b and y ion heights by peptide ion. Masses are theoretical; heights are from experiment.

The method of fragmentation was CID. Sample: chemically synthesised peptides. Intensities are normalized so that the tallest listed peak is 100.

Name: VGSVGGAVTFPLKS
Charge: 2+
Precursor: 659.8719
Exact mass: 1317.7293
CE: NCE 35
(234.1448 : 9) "y2"
(244.1292 : 3) "b3"
(343.1976 : 4) "b4"
(347.2289 : 2) "y3"
(396.2367 : 1) "y7++"
(400.2191 : 3) "b5"
(431.7553 : 1) "y8++"
(444.2816 : 100) "y4"
(457.2405 : 1) "b6"
(460.2660 : 1) "y9++"
(488.7767 : 2) "y10++"
(528.2776 : 8) "b7"
(538.3110 : 10) "y11++"
(581.8270 : 8) "y12++"
(591.3501 : 40) "y5"
(607.3506 : 31) "b13++"
(610.3377 : 7) "y13++"
(627.3461 : 12) "b8"
(692.3978 : 43) "y6"
(728.3937 : 12) "b9"
(791.4662 : 28) "y7"
(862.5033 : 12) "y8"
(875.4622 : 31) "b10"
(919.5247 : 34) "y9"
(972.5149 : 2) "b11"
(976.5462 : 90) "y10"
(1075.6146 : 8) "y11"
(1085.5990 : 46) "b12"
(1162.6466 : 3) "y12"
(1213.6940 : 1) "b13"
(1219.6681 : 2) "y13"
END

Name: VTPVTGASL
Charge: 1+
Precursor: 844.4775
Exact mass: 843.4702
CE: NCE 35
(290.1711 : 1) "y3"
(298.1761 : 3) "b3"
(347.1925 : 1) "y4"
(397.2445 : 2) "b4"
(448.2402 : 17) "y5"
(498.2922 : 5) "b5"
(547.3086 : 1) "y6"
(555.3137 : 4) "b6"
(626.3508 : 53) "b7"
(644.3614 : 100) "y7"
(713.3828 : 24) "b8"
(745.4091 : 1) "y8"
END

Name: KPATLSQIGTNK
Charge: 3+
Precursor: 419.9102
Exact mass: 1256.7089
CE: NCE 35
(131.0815 : 1) "y2++"
(147.1128 : 9) "y1"
(149.0997 : 2) "b3++"
(181.6053 : 1) "y3++"
(210.1161 : 4) "y4++"
(226.1550 : 14) "b2"
(256.1656 : 6) "b5++"
(261.1557 : 15) "y2"
(266.6581 : 30) "y5++"
(297.1921 : 3) "b3"
(299.6816 : 23) "b6++"
(330.6874 : 24) "y6++"
(362.2034 : 25) "y3"
(363.7109 : 63) "b7++"
(374.2034 : 15) "y7++"
(398.2398 : 30) "b4"
(419.2249 : 2) "y4"
(420.2529 : 2) "b8++"
(430.7455 : 3) "y8++"
(448.7636 : 7) "b9++"
(481.2693 : 5) "y9++"
(499.2875 : 14) "b10++"
(511.3239 : 27) "b5"
(516.7878 : 13) "y10++"
(532.3090 : 100) "y5"
(556.3090 : 15) "b11++"
(565.3142 : 15) "y11++"
(598.3559 : 30) "b6"
(660.3675 : 10) "y6"
(726.4145 : 44) "b7"
(747.3995 : 2) "y7"
(839.4985 : 1) "b8"
(961.5313 : 1) "y9"
(1032.5684 : 1) "y10"
END